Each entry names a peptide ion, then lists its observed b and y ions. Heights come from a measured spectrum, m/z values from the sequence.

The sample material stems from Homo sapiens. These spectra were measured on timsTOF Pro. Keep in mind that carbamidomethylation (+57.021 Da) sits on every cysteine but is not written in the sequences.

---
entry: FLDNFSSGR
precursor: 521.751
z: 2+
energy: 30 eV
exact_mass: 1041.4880
data:
  782.343: 100  # y7
  406.204: 65  # y4
  667.316: 62  # y6
  895.427: 56  # y8
  553.273: 45  # y5
  637.298: 38  # b5
  490.230: 34  # b4
  319.172: 33  # y3

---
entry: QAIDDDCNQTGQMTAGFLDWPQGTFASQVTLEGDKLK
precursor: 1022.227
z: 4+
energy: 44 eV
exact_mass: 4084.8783
data:
  644.859: 100  # y12++
  903.515: 96  # y8
  1305.166: 94  # y24++
  1117.079: 84  # y20++
  1003.023: 84  # y18++
  1219.124: 79  # y22++
  313.187: 72  # b3
  1060.537: 65  # y19++
  1218.469: 55  # b11
  909.983: 45  # y17++
  1217.674: 42  # y11
  1060.400: 40  # b9
  1578.616: 38  # b14
  818.299: 37  # b7
  1161.448: 37  # b10
  1536.827: 19  # y14
  1190.613: 17  # y21++
  797.428: 16  # y15++
  1254.642: 7  # y23++

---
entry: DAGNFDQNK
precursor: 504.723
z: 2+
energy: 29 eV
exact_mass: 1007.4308
data:
  505.204: 100  # b5
  504.241: 79  # y4
  748.290: 70  # b7
  261.156: 67  # y2
  389.214: 59  # y3
  358.136: 52  # b4
  651.310: 46  # y5
  822.374: 45  # y7
  765.353: 28  # y6

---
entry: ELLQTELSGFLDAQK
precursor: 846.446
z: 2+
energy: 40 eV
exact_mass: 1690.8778
data:
  778.409: 100  # y7
  1107.568: 97  # y10
  243.134: 92  # b2
  461.235: 91  # y4
  978.525: 90  # y9
  714.367: 89  # b6
  574.320: 86  # y5
  865.441: 80  # y8
  827.451: 79  # b7
  1208.616: 79  # y11
  585.324: 75  # b5
  971.504: 70  # b9
  721.388: 10  # y6

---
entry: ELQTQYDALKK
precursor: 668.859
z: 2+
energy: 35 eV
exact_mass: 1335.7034
data:
  737.419: 100  # y6
  574.356: 85  # y5
  1094.584: 80  # y9
  472.240: 62  # b4
  966.525: 46  # y8
  865.478: 37  # y7

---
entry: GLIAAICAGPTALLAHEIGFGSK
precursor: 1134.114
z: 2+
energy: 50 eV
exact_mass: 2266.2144
data:
  699.386: 100  # b7
  539.355: 71  # b6
  284.197: 67  # b3
  355.234: 62  # b4
  234.145: 58  # y2
  1058.563: 53  # y10
  495.256: 48  # y5
  737.383: 47  # y7
  945.479: 46  # y9
  426.271: 45  # b5
  874.442: 43  # y8
  1171.647: 43  # y11
  1025.545: 40  # b11
  1497.806: 40  # y15
  608.340: 39  # y6
  827.444: 39  # b9
  770.423: 37  # b8
  1242.684: 28  # y12
  1568.843: 27  # y16
  1659.889: 26  # b17
  438.235: 25  # y4
  1096.582: 24  # b12
  1322.750: 23  # b14
  924.497: 20  # b10
  1209.666: 14  # b13
  1440.785: 14  # y14

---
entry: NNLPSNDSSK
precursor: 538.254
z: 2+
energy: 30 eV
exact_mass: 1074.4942
data:
  734.332: 100  # y7
  342.177: 86  # b3
  637.279: 79  # y6
  229.093: 68  # b2
  550.247: 33  # y5
  847.416: 24  # y8

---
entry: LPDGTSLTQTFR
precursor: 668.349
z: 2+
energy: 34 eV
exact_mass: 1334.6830
data:
  551.294: 100  # y4
  1125.553: 48  # y10
  571.272: 42  # b6
  652.341: 39  # y5
  1010.527: 30  # y9
  953.505: 27  # y8
  684.356: 21  # b7
  852.457: 19  # y7
  765.425: 19  # y6

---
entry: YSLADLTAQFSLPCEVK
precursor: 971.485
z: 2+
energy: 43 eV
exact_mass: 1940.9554
data:
  632.307: 100  # y5
  764.383: 71  # b7
  364.187: 62  # b3
  375.224: 53  # y3
  1507.746: 41  # y13
  963.478: 35  # b9
  1178.587: 35  # y10
  251.103: 35  # b2
  550.251: 35  # b5
  663.335: 34  # b6
  832.423: 33  # y7
  1107.550: 32  # y9
  979.492: 32  # y8
  1310.663: 32  # b12
  745.391: 31  # y6
  535.254: 26  # y4
  835.420: 24  # b8
  1279.635: 23  # y11
  435.224: 23  # b4
  1197.579: 15  # b11
  1110.547: 14  # b10
  1392.719: 4  # y12

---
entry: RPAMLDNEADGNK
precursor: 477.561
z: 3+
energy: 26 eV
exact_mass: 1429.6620
data:
  433.204: 100  # y4
  504.241: 88  # y5
  456.239: 66  # b4
  569.323: 63  # b5
  642.786: 60  # b12++
  684.350: 55  # b6
  633.284: 44  # y6
  254.161: 43  # b2
  261.156: 39  # y2
  798.393: 35  # b7
  862.354: 33  # y8
  747.327: 29  # y7
  325.198: 27  # b3
  589.261: 26  # y11++

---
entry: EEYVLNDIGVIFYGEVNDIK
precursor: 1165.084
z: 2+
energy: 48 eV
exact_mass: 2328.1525
data:
  774.399: 100  # y7
  489.267: 92  # y4
  1392.705: 80  # b12
  976.462: 73  # b8
  1296.683: 65  # y11
  937.463: 62  # y8
  1197.615: 60  # y10
  748.351: 59  # b6
  1084.531: 48  # y9
  634.308: 45  # b5
  422.156: 40  # b3
  1132.552: 40  # b10

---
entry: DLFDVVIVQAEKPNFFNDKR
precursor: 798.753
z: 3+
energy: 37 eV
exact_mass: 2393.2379
data:
  902.989: 100  # y15++
  853.455: 73  # y14++
  1010.037: 68  # y17++
  747.378: 52  # y12++
  532.284: 52  # y4
  340.180: 45  # y5++
  229.118: 43  # b2
  1037.516: 43  # y8
  796.913: 34  # y13++
  727.898: 19  # b13++

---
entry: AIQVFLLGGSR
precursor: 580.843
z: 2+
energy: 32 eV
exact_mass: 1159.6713
data:
  489.278: 100  # y5
  749.430: 81  # y7
  559.324: 60  # b5
  376.194: 60  # y4
  602.362: 50  # y6
  848.499: 40  # y8
  976.557: 34  # y9